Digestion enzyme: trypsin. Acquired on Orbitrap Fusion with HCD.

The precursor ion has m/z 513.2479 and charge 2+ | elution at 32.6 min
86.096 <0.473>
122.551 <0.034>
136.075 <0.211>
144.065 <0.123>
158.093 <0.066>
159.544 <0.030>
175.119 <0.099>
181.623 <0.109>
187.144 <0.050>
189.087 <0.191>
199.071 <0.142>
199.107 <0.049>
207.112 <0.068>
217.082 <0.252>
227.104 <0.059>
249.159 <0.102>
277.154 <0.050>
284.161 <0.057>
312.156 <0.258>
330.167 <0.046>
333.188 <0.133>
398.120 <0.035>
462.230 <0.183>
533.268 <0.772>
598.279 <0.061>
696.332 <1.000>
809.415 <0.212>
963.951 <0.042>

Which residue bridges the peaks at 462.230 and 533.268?
The gap comes to 71.038. The residue that fits is alanine (A), residue mass 71.037.

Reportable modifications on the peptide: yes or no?
None.

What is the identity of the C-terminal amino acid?
Arginine, R.

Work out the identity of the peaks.
86.096 -> immonium L/I; 136.075 -> immonium Y; 158.093 -> y1-17; 175.119 -> y1; 189.087 -> a2; 199.071 -> b2-18; 217.082 -> b2; 249.159 -> int(LY-28); 277.154 -> int(LY); 312.156 -> b3-18; 330.167 -> b3; 333.188 -> y3; 462.230 -> y4; 533.268 -> y5; 696.332 -> y6; 809.415 -> y7

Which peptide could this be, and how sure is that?
DTLYAEASR
Confidence: 99%

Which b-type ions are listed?
b2 and b3.

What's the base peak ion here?
What appears at m/z 696.332 is y6, namely the last 6 residues (YAEASR), charge 1+.